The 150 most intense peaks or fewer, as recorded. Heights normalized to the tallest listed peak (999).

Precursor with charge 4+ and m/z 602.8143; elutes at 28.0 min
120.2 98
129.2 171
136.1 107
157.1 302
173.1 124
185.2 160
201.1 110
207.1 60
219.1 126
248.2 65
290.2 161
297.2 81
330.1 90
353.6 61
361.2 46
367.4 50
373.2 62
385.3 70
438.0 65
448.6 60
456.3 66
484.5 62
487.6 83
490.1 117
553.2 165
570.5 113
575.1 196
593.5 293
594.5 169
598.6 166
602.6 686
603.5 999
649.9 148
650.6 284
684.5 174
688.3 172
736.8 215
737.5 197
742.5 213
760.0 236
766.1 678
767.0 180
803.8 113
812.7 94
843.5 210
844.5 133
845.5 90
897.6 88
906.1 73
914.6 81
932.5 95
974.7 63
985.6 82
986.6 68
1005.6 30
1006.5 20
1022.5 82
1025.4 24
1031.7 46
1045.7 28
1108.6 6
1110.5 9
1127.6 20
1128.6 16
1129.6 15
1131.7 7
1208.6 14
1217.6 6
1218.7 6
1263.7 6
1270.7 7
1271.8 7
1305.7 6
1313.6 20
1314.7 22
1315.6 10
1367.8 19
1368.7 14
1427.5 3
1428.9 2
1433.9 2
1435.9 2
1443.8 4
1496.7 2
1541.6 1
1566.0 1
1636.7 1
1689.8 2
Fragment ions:
mz,ion
248.2,y_2 +TK
385.3,y_3 +H
456.3,y_4 +A
593.5,y_5 +H
297.2,y_5(2+)
1127.6,y_9
1313.6,y_11 +GE
906.1,y_15(2+)
974.7,y_16(2+) +H
736.8,y_18(3+) +FL
766.1,y_19(3+) +S
201.1,b_2 +IS
484.5,b_8(2+)
129.2,y_1-18
367.4,y_3-18
330.1,b_3-18
173.1,a_2
1022.5,y_17-17(2+) or y_17-18(2+)
120.2,Imm-F
136.1,Imm-Y
1128.6,y_9 isotope
Best candidate: ISFLHQQLKGEYEELHAHTK
Est. probability: 99%
Other candidates: n/a
Modified residues: none | Elemental formula: C109H166N30O32 | Monoisotopic mass: 2407.2284 Da | Share of listed intensity explained: 27% | Neutral mass: 2407.228 Da

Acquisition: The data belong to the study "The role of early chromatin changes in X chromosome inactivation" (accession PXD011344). organism=Mus musculus. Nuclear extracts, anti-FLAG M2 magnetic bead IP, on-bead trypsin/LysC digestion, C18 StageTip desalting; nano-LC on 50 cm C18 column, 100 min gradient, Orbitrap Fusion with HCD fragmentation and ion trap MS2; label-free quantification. Sample details: strain: TX1072 female embryonic stem cell line or derived clone; material: embryonic stem cell nuclear extract; extract: anti-FLAG immunoprecipitation, on-bead digest. Cleaved with trypsin. MS2 spectra: HCD, acquired on Orbitrap Fusion. Expect fragment mass errors of up to 0.5 m/z.